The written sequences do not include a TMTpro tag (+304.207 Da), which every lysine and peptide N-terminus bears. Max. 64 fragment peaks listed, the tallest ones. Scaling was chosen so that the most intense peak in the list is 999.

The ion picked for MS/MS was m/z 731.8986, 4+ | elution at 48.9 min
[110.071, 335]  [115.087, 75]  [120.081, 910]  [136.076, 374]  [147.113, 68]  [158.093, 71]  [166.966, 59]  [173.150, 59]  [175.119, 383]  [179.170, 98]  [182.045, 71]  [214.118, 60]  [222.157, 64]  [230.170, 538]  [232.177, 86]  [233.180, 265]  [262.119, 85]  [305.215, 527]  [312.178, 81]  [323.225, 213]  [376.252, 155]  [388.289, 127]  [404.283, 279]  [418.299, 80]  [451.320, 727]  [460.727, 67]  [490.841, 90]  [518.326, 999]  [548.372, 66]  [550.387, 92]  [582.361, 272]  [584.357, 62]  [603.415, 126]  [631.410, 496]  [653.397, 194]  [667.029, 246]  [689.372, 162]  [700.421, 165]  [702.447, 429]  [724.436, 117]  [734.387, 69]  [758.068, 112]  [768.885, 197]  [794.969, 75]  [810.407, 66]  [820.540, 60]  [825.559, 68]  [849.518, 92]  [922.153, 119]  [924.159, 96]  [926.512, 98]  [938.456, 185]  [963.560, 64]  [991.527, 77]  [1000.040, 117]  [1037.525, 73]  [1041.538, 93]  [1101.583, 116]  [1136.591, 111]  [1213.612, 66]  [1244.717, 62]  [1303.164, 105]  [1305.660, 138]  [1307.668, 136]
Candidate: AKLAEQAERYDDMAAAMK 0.90
Precursor mass error: -2.2 ppm | Matched intensity: 29% | Cleavages seen: 7 of 17 | Protein match: 14-3-3 protein beta/alpha (YWHAB, P31946) | Taxon: Homo sapiens | Order not shown by the fragments: K2-D11, M13-A14
Fragment ions: 451.320 y1 | 305.215 cleaved tag | 136.076 imm(Y) | 582.361 y2 | 667.029 b12³⁺ | 653.397 y3 | 376.252 b1 | 1000.040 b12²⁺ | 724.436 y4 | 758.068 b15³⁺ | 1136.591 b15²⁺ | 926.512 y6 | 1041.538 y7 | 991.527 b12-NH3²⁺ | 794.969 b9-NH3²⁺ | 734.387 b14³⁺ | 214.118 internal-AAA

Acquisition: The sample under study is from Homo sapiens. Sample details: strain: LNCaP; material: nuclear lysate. The digesting enzyme was trypsin. Which instrument and fragmentation? Orbitrap Exploris 480 and HCD.